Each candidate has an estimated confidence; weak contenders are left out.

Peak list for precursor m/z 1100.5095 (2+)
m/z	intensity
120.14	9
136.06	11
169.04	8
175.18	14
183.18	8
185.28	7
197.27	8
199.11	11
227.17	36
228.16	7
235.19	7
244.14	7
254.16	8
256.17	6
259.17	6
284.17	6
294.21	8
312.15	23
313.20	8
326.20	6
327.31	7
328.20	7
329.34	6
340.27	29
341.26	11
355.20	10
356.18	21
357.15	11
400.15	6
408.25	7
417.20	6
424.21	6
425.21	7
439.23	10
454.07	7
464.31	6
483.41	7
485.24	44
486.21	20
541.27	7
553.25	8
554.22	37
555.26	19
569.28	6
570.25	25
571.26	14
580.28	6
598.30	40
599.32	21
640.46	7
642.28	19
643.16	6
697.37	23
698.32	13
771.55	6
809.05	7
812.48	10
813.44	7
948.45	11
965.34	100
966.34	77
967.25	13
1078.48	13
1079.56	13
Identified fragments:
- 175.18: y1
- 425.21: y3
- 642.28: y5
- 965.34: y8
- 1078.48: y9
- 259.17: b2
- 356.18: b3
- 485.24: b4
- 598.30: b5
- 697.37: b6
- 812.48: b7
- 408.25: y3-NH3
- 948.45: y8-NH3
- 580.28: b5-H2O
- 328.20: a3
- 570.25: a5
- 120.14: immonium F
- 136.06: immonium Y
- 599.32: b5 iso1
- 643.16: y5 iso1
- 698.32: b6 iso1
- 813.44: b7 iso1
- 966.34: y8 iso1
Best match: [Gln->pyro-Glu]-QFPEIVDFYLPPEGC[Carbamidomethyl]SYR
Confidence: 0.99
Modifications: cyclisation to pyroglutamate on the N-terminus and carbamidomethylation on C15 | Formula: C103H142N22O30S | Calculated monoisotopic mass: 2198.9983 Da | Mass error: +2.8 ppm | Intensity explained: 53% | Backbone bonds with an ion: 11 of 17 | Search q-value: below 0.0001 | Order not shown by the fragments: Q1-F2, F8-Y9, P11-E13, G14-C15, S16-Y17

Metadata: Derived from Salmonella phage SPN3US. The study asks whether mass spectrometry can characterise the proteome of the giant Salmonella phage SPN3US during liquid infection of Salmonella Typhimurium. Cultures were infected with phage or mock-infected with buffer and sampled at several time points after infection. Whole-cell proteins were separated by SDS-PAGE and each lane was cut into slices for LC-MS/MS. Conditions of this sample: material: cells; medium: M9CA medium with glucose. The peptides come from proteins digested with trypsin. Recorded on Orbitrap Fusion Lumos. Low-resolution MS/MS; allow 0.5 m/z on fragment masses.